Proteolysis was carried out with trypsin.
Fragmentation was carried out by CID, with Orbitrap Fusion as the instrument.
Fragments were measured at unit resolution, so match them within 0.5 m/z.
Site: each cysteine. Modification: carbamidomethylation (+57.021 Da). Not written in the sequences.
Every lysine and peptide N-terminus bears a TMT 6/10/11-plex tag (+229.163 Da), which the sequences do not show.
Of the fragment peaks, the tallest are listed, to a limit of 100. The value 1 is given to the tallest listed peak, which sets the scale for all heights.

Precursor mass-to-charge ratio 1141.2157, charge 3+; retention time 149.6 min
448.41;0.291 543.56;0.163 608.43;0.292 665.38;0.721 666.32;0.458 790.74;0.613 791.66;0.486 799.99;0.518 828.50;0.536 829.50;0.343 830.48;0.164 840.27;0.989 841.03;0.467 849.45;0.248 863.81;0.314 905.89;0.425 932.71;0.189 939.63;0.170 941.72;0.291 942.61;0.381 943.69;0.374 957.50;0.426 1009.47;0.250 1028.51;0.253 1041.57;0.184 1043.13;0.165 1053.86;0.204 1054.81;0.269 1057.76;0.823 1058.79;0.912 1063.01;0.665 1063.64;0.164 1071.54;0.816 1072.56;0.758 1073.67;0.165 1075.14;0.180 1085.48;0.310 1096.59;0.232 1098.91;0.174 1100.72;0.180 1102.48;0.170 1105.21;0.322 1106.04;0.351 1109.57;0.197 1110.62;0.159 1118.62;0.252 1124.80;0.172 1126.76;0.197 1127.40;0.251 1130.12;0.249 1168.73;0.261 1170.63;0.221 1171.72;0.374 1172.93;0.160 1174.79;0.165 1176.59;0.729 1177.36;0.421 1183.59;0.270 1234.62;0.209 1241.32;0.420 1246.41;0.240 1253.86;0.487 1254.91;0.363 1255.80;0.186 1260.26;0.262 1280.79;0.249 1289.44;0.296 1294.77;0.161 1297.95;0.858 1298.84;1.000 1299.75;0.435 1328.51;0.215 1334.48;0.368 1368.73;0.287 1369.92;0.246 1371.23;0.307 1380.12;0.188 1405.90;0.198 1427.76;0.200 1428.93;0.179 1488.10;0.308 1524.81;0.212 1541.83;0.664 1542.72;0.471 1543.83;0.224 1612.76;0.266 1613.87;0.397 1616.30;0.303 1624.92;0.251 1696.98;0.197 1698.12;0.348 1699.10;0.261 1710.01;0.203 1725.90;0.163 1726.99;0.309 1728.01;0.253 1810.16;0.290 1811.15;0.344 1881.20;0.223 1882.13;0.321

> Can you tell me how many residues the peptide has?
Peptide length = 27 residues.

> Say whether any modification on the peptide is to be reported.
No modification to report.

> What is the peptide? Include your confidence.
EALVNWDPVDQTVLANEQVNEYGCSWR
Match probability: 0.99

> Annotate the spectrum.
{"448.41": "y3 +SWR", "608.43": "y4 +C", "665.38": "y5 +G", "828.50": "y6 +Y", "957.50": "y7 +E", "1071.54": "y8 +N", "1170.63": "y9 +V", "1298.84": "y10 +Q", "1427.76": "y11 +E", "1541.83": "y12 +N", "1612.76": "y13 +A", "1725.90": "y14 +L", "863.81": "y14^2", "1085.48": "y18^2", "543.56": "b3 +EAL", "942.61": "b6 +VNW", "1057.76": "b7 +D", "1253.86": "b9 +PV", "1368.73": "b10 +D", "1696.98": "b13 +QTV", "1810.16": "b14 +L", "905.89": "b14^2", "1881.20": "b15 +A", "1063.01": "b17^2 +NE", "1176.59": "b19^2 +QV", "1297.95": "b21^2 +NE", "1488.10": "b24^2 +YGC", "1280.79": "y10-H2O", "1524.81": "y12-NH3", "840.27": "b13-H2O^2", "1053.86": "b17-H2O^2", "1126.76": "b18^2 or a8", "829.50": "y6+i", "1254.91": "b9+i", "1299.75": "y10+i", "1369.92": "b10+i", "1428.93": "y11+i", "1542.72": "y12+i", "1811.15": "b14+i", "1882.13": "b15+i"}

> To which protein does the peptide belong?
Probable leucine--tRNA ligase, mitochondrial (Lars2, Q8VDC0), residues 201 to 227.